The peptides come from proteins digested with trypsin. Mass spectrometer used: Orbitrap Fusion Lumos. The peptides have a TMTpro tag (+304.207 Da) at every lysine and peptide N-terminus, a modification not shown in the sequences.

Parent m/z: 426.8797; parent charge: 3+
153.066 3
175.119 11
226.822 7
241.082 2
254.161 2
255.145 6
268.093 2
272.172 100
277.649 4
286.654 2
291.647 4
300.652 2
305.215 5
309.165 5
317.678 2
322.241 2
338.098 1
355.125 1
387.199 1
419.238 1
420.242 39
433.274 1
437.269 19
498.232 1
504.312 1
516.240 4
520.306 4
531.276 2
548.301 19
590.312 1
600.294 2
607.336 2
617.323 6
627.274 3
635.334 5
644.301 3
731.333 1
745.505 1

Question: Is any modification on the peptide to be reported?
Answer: No, nothing to report.

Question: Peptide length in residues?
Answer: It has 8 residues.

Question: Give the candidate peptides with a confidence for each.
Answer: DQSQEDPR - 99%

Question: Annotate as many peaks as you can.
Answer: y2 = 272.172, b1 = 420.242, b2 = 548.301, y1 = 175.119, b3-H2O = 617.323, y2-NH3 = 255.145, b3 = 635.334, cleaved tag = 305.215, y4 = 516.240, a2 = 520.306, y5-NH3 = 627.274, y5 = 644.301, a3 = 607.336, y2-H2O = 254.161, b2-NH3 = 531.276, y4-H2O = 498.232, y3 = 387.199, y6 = 731.333

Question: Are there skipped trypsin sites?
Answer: Count: 0.

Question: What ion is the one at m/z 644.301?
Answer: For m/z 644.301, the assignment is y5: the last 5 residues (QEDPR), charge 1+.